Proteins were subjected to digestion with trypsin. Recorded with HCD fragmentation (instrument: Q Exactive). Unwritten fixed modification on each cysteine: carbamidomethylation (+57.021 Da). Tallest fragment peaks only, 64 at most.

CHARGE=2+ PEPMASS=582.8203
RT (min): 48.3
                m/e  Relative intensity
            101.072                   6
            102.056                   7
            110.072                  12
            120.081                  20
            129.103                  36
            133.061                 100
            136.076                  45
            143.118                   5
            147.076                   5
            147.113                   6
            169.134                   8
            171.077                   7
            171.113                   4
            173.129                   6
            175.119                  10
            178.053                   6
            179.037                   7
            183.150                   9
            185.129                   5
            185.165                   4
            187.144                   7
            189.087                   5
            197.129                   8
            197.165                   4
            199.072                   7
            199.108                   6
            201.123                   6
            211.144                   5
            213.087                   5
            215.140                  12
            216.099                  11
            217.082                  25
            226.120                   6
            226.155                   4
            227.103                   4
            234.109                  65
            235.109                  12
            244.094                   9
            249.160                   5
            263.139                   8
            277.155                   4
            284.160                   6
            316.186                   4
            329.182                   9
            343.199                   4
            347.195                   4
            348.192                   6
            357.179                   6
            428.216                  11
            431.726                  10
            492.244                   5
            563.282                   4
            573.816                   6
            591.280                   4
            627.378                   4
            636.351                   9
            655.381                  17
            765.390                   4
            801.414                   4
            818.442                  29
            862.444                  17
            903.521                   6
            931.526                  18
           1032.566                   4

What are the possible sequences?
KVDQLAYLTN
Confidence: very high, 99%
Other possibilities: none

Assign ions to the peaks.
mz,ion
133.061,y1
234.109,y2
347.195,y3
343.199,b3
655.381,b6
818.442,b7
931.526,b8
1032.566,b9
216.099,y2-H2O
217.082,y2-NH3
329.182,y3-H2O
492.244,y4-H2O
563.282,y5-H2O
211.144,b2-NH3
284.160,b5-NH3++
801.414,b7-NH3
573.816,p-H2O++
185.129,int(LA)
187.144,int(LT-CO)
197.129,int(LT-H2O)
215.140,int(LT)
235.109,int(AY)
244.094,int(DQ)
249.160,int(YL-CO)
277.155,int(YL)
348.192,int(LAY)
357.179,int(DQL)
428.216,int(DQLA)
101.072,imm Q
136.076,imm Y

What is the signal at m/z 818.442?
m/z 818.442 = b7; the first 7 residues (KVDQLAY), charge 1+.

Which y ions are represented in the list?
y1, y2 and y3.

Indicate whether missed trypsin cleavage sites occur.
The missed-cleavage count is 1, with no cut after K1.

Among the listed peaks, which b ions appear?
b3, b6, b7, b8 and b9.